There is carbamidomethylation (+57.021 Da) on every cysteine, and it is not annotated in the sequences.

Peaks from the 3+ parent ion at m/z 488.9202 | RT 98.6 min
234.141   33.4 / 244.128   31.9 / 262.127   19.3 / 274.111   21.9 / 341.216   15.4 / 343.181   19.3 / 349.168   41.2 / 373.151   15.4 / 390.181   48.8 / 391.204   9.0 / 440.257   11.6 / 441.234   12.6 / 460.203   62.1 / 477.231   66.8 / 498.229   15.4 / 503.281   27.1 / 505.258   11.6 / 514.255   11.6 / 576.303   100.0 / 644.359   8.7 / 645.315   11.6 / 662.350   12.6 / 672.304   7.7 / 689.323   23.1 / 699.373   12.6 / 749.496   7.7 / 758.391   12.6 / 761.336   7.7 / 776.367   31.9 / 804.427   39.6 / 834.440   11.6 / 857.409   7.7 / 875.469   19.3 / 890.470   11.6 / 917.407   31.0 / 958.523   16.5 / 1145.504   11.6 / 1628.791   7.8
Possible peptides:
#1 NFQISADLVQDSK, probability 99%
Modifications: none; Calculated mass: 1463.7256 Da; Precursor mass error: +9.0 ppm; Matched intensity: 46%; Bond coverage: 6 of 12; Measured neutral mass: 1463.739 Da; Order not fixed by the main ion series: N1-Q3, I4-D7, S12-K13
Peak identities: [(234.141, "y2"), (349.168, "y3"), (373.151, "b3-NH3"), (390.181, "b3"), (460.203, "y4-NH3"), (477.231, "y4"), (576.303, "y5"), (776.367, "b7")]

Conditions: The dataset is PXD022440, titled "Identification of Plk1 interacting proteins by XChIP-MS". Species: Xenopus laevis. Formaldehyde cross-linked nuclei, sonication, immunoprecipitation with anti-Plk1 or pre-immune serum on protein A Sepharose, short SDS-PAGE, in-gel trypsin digestion; nanoRSLC C18 75 cm, 180 min gradient, TripleTOF 4600, DDA top 20 CID. Sample details: material: chromatin immunoprecipitate from sperm nuclei replicated in egg extract; extract: formaldehyde cross-linked chromatin immunoprecipitation, in-gel tryptic digest. The digest was prepared with trypsin. Instrument | TripleTOF 4600.